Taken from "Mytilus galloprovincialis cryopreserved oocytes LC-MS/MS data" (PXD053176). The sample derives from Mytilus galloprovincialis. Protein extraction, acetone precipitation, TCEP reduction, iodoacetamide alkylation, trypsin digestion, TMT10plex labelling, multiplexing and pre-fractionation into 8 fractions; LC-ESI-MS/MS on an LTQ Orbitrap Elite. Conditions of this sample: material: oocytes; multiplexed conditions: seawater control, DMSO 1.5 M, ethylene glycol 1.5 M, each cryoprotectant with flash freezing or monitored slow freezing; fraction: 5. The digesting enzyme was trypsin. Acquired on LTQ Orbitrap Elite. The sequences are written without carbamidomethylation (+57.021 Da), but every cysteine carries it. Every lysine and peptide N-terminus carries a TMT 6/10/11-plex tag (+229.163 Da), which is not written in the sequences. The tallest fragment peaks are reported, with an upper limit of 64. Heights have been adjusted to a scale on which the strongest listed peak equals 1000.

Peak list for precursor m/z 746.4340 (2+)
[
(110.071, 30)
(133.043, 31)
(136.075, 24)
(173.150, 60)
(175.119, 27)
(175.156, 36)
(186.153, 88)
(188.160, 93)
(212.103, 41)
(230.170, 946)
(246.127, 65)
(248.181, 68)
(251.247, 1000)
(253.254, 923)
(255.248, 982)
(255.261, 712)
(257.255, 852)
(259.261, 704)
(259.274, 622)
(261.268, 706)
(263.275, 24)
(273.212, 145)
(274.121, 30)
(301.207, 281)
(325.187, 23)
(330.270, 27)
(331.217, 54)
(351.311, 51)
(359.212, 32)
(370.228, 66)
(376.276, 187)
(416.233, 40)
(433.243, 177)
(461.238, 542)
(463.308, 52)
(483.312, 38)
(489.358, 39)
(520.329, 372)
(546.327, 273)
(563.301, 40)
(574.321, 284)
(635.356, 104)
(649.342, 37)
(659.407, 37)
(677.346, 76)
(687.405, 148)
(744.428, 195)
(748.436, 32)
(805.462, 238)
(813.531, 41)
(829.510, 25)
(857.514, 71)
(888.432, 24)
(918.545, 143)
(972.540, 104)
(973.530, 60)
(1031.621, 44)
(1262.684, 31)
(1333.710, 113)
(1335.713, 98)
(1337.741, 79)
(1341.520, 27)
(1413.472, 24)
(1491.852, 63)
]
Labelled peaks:
376.28	y1+ +K
463.31	y2+ +S
520.33	y3+ +G
635.36	y4+ +D
748.44	y5+ +L
805.46	y6+ +G
918.55	y7+ +I
1031.62	y8+ +I
301.21	b1+ +A
461.24	b2+ +C
574.32	b3+ +I
687.41	b4+ +I
744.43	b5+ +G
857.51	b6+ +L
972.54	b7+ +D
273.21	a1+
433.24	a2+
546.33	a3+
659.41	a4+
1491.85	p+
133.04	Imm-C(cam)
230.17	cleaved tag
Candidate peptides: {"ACIIGLDGSK": "near certain, 99%"}
Mods: only the fixed ones; Precursor mass error: +0.1 ppm; Backbone bonds with an ion: 9 of 9; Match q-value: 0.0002